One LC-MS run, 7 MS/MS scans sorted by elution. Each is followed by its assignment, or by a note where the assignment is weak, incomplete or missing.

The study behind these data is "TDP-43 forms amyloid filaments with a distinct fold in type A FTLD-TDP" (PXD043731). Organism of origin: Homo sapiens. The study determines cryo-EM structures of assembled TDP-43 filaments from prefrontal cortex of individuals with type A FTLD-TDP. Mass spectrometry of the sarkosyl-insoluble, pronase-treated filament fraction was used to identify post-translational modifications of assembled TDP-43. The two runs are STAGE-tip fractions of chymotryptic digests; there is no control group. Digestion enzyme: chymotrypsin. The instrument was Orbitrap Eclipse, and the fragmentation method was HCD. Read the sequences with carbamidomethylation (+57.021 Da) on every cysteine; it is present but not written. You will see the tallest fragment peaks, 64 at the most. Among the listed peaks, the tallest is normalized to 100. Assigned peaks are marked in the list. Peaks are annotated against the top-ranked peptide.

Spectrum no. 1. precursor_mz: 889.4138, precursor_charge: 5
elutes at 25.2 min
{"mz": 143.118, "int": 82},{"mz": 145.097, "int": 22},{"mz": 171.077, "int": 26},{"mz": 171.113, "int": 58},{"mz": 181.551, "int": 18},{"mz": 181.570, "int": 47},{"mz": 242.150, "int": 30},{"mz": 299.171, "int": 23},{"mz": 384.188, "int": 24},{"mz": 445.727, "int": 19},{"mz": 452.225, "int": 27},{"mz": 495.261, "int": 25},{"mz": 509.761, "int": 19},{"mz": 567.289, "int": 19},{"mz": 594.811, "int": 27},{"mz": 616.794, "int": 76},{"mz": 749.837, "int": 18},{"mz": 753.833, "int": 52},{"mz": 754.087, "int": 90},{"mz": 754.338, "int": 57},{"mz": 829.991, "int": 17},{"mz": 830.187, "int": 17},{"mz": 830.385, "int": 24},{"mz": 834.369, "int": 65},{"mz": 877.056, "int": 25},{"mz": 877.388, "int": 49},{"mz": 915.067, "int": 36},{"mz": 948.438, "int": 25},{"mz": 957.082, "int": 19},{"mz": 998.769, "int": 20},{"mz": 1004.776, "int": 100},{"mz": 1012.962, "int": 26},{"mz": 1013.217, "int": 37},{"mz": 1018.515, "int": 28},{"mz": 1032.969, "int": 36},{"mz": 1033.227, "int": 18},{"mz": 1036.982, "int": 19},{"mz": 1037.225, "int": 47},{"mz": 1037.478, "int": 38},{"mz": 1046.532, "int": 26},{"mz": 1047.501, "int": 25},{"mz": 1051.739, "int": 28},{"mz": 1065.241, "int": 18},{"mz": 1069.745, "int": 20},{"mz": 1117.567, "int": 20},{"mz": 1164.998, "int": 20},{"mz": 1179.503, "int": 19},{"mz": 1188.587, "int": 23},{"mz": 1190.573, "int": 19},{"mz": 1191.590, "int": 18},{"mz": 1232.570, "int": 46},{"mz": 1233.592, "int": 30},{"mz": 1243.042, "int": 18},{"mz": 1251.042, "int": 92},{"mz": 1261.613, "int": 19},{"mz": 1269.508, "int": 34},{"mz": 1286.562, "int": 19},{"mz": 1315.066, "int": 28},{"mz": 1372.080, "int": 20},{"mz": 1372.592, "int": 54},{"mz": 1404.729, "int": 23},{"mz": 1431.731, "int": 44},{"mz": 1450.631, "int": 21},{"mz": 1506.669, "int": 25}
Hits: unidentified

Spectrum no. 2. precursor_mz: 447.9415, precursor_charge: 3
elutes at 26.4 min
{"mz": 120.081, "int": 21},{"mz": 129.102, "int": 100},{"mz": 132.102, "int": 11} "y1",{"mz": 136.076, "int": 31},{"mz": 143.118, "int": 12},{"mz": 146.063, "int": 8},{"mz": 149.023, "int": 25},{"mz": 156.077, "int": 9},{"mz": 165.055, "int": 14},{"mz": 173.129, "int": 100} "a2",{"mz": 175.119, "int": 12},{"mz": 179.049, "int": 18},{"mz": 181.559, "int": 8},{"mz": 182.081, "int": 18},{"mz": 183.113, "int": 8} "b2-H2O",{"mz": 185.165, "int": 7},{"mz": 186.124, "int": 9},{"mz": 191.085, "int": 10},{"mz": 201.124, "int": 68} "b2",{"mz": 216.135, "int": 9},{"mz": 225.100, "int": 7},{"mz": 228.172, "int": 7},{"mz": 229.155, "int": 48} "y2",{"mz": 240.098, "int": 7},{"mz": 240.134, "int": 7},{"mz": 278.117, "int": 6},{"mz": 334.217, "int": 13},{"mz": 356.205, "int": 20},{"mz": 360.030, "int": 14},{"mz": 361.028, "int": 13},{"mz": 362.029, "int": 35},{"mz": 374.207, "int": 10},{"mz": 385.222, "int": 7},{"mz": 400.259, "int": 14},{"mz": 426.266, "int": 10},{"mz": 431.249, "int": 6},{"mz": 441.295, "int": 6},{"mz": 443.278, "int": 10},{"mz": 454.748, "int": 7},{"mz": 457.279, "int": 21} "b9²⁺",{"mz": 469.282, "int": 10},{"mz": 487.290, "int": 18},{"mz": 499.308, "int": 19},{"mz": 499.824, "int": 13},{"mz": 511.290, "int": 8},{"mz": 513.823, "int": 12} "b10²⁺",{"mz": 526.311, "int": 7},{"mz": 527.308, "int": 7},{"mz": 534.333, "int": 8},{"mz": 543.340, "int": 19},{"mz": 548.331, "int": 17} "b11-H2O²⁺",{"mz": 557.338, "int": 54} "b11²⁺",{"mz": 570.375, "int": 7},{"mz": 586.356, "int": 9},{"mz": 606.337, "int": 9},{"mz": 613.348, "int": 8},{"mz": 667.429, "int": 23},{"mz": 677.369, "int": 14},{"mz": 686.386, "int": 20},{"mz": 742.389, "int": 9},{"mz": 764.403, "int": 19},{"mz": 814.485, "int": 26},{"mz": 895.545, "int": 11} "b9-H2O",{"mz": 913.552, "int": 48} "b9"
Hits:
1. TVVKKKGDGISPL: high
Mods: none; Monoisotopic mass: 1340.8028 Da; Mass error: -0.1 ppm; Share of listed intensity explained: 34%; Protein's organism: Homo sapiens

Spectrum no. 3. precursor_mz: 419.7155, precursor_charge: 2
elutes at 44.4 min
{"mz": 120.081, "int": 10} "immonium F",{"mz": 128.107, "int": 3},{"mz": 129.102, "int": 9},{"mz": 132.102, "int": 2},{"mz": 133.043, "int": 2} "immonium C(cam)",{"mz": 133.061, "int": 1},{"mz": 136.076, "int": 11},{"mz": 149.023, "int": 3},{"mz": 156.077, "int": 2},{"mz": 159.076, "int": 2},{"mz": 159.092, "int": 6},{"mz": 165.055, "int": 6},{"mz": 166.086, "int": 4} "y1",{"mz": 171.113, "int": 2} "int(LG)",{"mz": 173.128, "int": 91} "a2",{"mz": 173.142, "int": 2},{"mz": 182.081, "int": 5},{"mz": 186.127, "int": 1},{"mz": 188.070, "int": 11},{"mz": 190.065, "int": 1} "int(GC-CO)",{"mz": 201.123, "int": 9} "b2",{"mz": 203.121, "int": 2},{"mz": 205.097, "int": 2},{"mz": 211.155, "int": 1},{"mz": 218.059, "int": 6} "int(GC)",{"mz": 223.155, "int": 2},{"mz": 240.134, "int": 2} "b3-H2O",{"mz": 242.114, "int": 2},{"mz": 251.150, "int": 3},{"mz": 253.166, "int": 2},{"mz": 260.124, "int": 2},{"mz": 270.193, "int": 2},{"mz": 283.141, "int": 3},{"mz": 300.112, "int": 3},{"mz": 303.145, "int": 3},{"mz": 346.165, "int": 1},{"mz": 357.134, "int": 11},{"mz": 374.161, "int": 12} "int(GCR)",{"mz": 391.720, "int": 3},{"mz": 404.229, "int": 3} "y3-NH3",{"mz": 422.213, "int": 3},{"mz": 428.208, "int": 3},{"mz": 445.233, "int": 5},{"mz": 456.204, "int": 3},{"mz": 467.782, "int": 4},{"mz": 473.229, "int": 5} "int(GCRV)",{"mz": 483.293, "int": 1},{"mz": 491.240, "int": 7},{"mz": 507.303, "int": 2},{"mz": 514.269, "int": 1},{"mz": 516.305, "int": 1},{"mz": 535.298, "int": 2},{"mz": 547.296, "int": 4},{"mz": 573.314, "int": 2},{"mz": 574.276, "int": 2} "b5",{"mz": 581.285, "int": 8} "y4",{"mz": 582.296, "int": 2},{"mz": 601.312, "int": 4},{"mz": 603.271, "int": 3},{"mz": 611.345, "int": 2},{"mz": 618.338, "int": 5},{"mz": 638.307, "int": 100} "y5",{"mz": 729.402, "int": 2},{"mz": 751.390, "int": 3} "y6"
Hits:
1. SLGCRVF: high
Mods: only the fixed ones; Monoisotopic mass: 837.4167 Da; Mass error: -0.3 ppm; Share of listed intensity explained: 61%; Protein's organism: Homo sapiens

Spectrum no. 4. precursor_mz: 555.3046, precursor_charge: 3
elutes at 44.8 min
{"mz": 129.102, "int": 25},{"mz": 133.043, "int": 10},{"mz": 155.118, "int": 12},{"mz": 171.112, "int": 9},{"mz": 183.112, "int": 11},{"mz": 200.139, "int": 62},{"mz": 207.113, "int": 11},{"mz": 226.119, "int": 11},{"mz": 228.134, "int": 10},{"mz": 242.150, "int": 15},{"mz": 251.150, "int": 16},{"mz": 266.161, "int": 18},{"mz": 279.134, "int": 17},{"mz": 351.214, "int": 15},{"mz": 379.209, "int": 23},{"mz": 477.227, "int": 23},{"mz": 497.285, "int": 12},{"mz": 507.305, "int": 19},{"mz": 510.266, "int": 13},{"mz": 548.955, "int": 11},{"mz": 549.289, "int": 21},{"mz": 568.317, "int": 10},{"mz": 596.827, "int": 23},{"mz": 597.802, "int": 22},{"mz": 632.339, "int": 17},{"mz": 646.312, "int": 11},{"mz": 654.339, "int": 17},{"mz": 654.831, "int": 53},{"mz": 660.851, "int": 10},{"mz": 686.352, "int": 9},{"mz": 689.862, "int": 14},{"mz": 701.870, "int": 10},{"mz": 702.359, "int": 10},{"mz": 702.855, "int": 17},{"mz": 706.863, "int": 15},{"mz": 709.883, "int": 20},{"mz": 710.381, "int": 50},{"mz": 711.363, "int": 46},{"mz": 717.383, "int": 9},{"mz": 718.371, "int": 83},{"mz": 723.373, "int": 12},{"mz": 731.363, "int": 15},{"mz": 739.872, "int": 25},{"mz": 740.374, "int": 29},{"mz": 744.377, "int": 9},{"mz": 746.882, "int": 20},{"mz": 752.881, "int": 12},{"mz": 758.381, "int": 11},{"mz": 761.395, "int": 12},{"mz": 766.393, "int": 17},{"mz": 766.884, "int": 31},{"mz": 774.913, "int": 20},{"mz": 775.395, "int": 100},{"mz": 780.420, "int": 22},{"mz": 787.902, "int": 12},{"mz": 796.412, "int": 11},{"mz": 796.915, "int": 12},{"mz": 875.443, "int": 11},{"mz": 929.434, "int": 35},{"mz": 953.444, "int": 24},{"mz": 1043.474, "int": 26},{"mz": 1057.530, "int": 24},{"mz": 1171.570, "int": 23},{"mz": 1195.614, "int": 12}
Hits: unassigned

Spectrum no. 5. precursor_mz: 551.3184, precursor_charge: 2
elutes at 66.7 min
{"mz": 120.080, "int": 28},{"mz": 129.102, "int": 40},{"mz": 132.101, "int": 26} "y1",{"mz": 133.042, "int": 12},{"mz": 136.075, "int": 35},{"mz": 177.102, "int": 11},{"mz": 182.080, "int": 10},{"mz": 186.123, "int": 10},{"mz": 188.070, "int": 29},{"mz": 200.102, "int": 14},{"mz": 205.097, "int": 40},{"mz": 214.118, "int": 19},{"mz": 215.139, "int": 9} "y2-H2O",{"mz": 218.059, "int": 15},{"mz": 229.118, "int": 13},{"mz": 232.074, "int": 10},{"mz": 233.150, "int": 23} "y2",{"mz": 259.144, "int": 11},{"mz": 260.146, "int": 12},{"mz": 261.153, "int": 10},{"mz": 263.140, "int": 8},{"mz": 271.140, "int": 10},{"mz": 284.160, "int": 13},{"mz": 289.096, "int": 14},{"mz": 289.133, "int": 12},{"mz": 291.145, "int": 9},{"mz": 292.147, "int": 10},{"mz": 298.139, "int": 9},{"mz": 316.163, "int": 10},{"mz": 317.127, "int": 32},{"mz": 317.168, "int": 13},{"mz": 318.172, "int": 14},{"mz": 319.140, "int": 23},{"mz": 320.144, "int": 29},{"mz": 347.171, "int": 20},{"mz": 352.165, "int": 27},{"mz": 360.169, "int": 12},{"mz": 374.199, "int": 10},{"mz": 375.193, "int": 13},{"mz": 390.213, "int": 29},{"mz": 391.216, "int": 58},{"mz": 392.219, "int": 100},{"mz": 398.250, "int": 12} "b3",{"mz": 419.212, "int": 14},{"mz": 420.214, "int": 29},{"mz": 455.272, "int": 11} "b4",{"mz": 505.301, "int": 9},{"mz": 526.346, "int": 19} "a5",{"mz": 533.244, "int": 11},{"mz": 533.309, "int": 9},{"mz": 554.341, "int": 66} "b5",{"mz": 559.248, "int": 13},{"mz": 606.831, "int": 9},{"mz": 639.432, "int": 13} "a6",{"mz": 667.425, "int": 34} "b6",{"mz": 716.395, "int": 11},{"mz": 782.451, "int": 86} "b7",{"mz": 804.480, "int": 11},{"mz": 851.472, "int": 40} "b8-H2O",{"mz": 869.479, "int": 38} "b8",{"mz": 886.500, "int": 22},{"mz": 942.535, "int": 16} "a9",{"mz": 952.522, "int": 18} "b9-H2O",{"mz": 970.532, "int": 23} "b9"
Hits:
1. RLQGVLDSTL: very high
Mods: none; Monoisotopic mass: 1100.6190 Da; Mass error: +3.0 ppm; Share of listed intensity explained: 32%; Protein's organism: Homo sapiens

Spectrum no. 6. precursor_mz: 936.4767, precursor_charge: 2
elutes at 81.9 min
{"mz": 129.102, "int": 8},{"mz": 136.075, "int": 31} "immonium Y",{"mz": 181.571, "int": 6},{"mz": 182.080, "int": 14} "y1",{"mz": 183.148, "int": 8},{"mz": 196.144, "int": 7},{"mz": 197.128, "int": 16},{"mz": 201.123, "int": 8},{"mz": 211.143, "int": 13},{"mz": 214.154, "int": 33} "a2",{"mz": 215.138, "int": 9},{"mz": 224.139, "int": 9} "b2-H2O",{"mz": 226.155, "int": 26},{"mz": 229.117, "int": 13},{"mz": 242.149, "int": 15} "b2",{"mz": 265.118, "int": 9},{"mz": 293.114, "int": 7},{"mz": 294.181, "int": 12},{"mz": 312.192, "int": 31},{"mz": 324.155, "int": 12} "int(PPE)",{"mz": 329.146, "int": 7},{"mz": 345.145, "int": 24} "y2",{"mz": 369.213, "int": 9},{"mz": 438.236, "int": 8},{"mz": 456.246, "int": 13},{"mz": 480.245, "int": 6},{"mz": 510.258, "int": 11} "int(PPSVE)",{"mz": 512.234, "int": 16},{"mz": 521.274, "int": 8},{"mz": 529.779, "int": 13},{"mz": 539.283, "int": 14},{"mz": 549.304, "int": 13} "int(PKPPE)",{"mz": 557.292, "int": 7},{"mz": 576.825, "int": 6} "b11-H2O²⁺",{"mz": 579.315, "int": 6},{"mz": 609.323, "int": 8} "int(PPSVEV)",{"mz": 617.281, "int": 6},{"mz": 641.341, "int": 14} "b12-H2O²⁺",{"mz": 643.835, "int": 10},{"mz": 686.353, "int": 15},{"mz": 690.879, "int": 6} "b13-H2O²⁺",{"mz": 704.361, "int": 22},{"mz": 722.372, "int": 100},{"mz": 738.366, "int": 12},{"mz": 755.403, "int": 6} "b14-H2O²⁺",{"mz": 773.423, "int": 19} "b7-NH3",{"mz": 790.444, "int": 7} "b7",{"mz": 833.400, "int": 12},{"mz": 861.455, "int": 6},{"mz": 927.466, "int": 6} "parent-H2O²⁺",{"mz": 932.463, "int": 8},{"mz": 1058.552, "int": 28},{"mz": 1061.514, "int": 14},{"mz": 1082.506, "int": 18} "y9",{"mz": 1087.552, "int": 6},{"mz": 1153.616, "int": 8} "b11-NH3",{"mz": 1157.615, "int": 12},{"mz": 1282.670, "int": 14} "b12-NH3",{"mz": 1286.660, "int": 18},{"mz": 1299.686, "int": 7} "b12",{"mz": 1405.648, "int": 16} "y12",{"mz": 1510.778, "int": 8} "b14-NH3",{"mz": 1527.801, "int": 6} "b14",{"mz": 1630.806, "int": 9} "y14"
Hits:
1. QLPKPPEPPSVEVEYY: high
Mods: none; Monoisotopic mass: 1870.9353 Da; Mass error: +1.9 ppm; Share of listed intensity explained: 37%; Protein's organism: Homo sapiens

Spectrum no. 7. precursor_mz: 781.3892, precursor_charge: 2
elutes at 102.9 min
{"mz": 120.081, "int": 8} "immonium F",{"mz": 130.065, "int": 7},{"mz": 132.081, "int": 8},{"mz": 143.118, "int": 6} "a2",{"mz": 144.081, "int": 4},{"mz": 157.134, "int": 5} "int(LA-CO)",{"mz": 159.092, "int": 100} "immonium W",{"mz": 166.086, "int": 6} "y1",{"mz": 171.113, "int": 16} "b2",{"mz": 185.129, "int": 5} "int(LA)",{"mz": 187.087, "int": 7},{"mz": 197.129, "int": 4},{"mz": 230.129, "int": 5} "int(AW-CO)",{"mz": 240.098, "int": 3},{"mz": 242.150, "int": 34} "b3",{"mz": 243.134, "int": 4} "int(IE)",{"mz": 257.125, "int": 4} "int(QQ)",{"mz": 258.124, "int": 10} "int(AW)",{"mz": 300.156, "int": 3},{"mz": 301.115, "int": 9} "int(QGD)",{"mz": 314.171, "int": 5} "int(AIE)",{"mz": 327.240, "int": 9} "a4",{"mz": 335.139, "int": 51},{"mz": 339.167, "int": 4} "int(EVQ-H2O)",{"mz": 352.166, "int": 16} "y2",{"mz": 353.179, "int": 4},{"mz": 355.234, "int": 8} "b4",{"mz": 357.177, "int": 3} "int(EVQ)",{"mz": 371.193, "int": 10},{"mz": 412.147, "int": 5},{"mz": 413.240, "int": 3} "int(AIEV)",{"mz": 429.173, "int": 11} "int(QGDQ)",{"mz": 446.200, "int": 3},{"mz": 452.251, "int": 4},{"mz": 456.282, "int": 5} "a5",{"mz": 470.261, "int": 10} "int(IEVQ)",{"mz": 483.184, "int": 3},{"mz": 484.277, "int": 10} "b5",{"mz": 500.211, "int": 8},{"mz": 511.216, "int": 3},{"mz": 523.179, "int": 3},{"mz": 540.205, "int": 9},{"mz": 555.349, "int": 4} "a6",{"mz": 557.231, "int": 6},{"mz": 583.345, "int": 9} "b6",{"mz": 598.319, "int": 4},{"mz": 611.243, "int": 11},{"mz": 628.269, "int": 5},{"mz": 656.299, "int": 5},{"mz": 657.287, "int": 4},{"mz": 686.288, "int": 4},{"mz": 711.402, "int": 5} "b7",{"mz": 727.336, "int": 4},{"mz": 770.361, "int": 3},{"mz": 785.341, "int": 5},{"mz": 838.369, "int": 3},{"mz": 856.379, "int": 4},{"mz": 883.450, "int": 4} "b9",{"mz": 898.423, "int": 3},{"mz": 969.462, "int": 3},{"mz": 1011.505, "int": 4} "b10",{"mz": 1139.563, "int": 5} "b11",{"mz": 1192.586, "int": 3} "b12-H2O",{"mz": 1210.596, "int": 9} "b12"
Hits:
1. GLAIEVQGDQQAWF: very high
Mods: none; Monoisotopic mass: 1560.7573 Da; Mass error: +4.2 ppm; Share of listed intensity explained: 62%